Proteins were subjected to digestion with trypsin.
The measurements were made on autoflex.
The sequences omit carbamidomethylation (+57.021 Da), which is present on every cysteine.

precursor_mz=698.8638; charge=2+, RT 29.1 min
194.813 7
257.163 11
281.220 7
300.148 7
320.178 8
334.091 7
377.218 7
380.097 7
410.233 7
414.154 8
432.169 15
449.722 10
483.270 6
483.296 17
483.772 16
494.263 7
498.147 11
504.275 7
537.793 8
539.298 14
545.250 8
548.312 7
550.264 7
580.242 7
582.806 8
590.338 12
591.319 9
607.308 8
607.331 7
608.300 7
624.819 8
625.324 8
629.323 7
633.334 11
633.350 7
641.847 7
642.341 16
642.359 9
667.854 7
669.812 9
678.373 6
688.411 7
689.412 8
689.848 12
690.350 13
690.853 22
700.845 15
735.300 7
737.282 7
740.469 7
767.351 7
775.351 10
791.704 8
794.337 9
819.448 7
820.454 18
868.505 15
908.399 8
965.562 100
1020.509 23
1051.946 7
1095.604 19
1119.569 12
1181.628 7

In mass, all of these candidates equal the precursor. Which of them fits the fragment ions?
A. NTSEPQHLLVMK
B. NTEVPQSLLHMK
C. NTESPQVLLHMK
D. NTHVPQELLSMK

Choice A, NTSEPQHLLVMK.

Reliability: very high
Fragment ions: 377.218 y3 | 414.154 b4-H2O | 432.169 b4 | 539.298 y9-NH3^2 | 582.806 y10-NH3^2 | 591.319 y10^2 | 633.334 y11-NH3^2 | 641.847 y11^2 | 688.411 PQHLLV internal | 689.848 precursor-H2O^2 | 690.350 precursor-NH3^2 | 794.337 b7 | 868.505 y7 | 965.562 y8 | 1020.509 b9 | 1119.569 b10 | 1181.628 y10